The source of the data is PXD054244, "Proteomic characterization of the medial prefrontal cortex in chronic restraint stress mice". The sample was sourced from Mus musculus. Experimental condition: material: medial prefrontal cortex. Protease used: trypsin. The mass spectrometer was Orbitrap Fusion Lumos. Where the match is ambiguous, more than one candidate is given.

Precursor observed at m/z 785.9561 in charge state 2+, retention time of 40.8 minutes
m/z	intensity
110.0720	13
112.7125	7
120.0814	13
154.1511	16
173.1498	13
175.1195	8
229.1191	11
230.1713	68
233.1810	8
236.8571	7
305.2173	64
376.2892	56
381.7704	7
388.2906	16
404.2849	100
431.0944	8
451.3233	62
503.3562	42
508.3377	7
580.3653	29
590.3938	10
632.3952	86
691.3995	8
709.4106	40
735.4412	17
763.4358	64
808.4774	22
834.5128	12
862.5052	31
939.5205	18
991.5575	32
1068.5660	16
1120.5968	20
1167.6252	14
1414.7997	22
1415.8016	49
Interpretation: [+304.2071]-VVEMVEEK[+304.2071] [near certain]
PTMs: a TMTpro tag on the N-terminus and a TMTpro tag on K8
Theoretical neutral mass: 1569.8933 Da
Precursor mass error: +2.7 ppm
From protein: La-related protein 1 (Larp1, Q6ZQ58)
Protein's organism: Mus musculus
Order not shown by the fragments: none
Ion assignments:
110.0720	13	unassigned
112.7125	7	unassigned
120.0814	13	unassigned
154.1511	16	unassigned
173.1498	13	unassigned
175.1195	8	unassigned
229.1191	11	int(VE)
230.1713	68	unassigned
233.1810	8	unassigned
236.8571	7	unassigned
305.2173	64	cleaved tag
376.2892	56	a1
381.7704	7	unassigned
388.2906	16	unassigned
404.2849	100	b1
431.0944	8	unassigned
451.3233	62	y1
503.3562	42	b2
508.3377	7	unassigned
580.3653	29	y2
590.3938	10	unassigned
632.3952	86	b3
691.3995	8	y3-H2O
709.4106	40	y3
735.4412	17	a4
763.4358	64	b4
808.4774	22	y4
834.5128	12	a5
862.5052	31	b5
939.5205	18	y5
991.5575	32	b6
1068.5660	16	y6
1120.5968	20	b7
1167.6252	14	y7
1414.7997	22	unassigned
1415.8016	49	unassigned